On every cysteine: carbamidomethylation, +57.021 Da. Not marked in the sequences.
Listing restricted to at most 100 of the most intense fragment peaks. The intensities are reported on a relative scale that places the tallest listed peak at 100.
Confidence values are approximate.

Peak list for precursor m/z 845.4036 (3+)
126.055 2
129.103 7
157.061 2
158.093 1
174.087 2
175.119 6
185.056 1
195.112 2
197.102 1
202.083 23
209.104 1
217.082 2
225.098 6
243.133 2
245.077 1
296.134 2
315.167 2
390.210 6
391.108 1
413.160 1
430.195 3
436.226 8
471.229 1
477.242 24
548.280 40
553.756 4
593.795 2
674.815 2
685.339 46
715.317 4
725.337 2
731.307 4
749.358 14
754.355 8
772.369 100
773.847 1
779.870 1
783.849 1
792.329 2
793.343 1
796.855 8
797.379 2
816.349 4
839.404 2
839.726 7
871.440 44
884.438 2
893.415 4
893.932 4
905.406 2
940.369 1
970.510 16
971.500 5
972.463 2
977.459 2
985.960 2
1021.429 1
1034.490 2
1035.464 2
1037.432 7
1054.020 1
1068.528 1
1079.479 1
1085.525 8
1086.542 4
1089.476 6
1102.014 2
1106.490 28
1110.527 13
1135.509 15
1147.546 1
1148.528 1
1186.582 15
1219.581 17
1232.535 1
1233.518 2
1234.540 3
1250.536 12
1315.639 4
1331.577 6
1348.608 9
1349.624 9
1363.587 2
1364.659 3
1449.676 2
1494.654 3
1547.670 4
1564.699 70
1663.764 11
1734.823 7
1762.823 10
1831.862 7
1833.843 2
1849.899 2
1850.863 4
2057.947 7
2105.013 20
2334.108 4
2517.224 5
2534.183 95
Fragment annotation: y8 at 772.369; b13 at 1564.699; y7 at 685.339; y9 at 871.440; y6 at 548.280; b9 at 1106.490; y5 at 477.242; b2 at 202.083; y19 at 2105.013; b10 at 1219.581; y10 at 970.510; y12 at 1186.582; b6 at 749.358; y20++ at 1110.527; b14 at 1663.764; b15 at 1762.823; b11 at 1348.608; y11 at 1085.525; y8-H2O at 754.355; y9++ at 436.226; p-NH3+++ at 839.726; b18 at 2057.947; b16-H2O at 1831.862; b11-NH3 at 1331.577; y4 at 390.210; int SH at 225.098; b9-NH3 at 1089.476; y1 at 175.119; y13 at 1315.639; y17++ at 893.415; b13-NH3 at 1547.670; b9++ at 553.756; b4 at 430.195; int EL at 243.133; b11++ at 674.815; p-H2O+++ at 839.404; y12++ at 593.795; b3 at 315.167; b8 at 977.459; b12 at 1449.676; int SHA at 296.134; y20-NH3++ at 1102.014; int TD at 217.082; b12++ at 725.337; a2 at 174.087; int SH-CO at 197.102; b13-H2O++ at 773.847; int PMEL at 471.229; int HA at 209.104; b2-NH3 at 185.056; y1-NH3 at 158.093
Putative peptide: SNIDYRPMELETDVVSHASGSAR
Confidence in the match: confident, 99%
Other contenders: none close
Modified residues: none | Bond coverage: 17 of 22 | Source protein: Ribosomal RNA-processing protein 42 (LOC113496362, A0A7E5VSS3) | Residues: 28-50 | Protein's organism: Trichoplusia ni | Neutral mass: 2533.189 Da | Order taken from the database: S1-N2, Y5-R6, P7-M8, G20-A22

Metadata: The study's record names Spodoptera frugiperda and Trichoplusia ni. Recorded for this sample: strain: High Five; material: cells; extract: tryptic peptides, high pH reversed-phase prefractionated; method: MaxQuant Andromeda peak list, HCD FTMS. The peptides come from proteins digested with trypsin. The software merged each recognised isotope cluster into one peak at charge 1.